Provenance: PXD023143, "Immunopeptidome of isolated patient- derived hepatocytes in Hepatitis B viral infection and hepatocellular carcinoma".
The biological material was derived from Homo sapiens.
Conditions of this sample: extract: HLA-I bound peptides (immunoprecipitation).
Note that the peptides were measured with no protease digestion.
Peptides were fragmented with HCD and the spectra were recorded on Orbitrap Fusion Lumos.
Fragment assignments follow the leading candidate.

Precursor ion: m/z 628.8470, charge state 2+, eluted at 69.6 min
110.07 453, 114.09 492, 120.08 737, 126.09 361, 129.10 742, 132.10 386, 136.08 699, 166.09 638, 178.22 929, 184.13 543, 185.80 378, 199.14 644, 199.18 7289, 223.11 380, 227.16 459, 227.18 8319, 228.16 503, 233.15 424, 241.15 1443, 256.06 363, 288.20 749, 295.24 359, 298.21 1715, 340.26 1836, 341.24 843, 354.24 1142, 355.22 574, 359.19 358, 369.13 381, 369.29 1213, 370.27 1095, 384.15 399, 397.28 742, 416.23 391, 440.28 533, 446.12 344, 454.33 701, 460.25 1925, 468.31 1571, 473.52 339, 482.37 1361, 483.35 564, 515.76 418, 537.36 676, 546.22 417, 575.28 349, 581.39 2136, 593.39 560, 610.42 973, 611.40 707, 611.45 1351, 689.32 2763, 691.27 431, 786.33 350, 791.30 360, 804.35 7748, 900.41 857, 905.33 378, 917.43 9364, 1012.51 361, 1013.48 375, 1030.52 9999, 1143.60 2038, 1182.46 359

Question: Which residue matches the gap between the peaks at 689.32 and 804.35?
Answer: The match is aspartate (D): gap 115.03, residue mass 115.03.

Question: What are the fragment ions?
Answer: y1 (132.10), y2 (288.20), y4 (460.25), y5 (575.28), y6 (689.32), y7 (804.35), y8 (917.43), y9 (1030.52), y9 2+ (515.76), y10 (1143.60), b2 (227.18), b3 (340.26), y1-H2O (114.09), y7-H2O (786.33), y8-NH3 (900.41), y9-H2O (1012.51), y9-NH3 (1013.48), a2 (199.18)

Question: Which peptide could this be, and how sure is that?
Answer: ILILDNDGDRL - 99%

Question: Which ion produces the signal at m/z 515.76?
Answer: Peak m/z 515.76 -> y9 2+: the last 9 residues (ILDNDGDRL), charge 2+.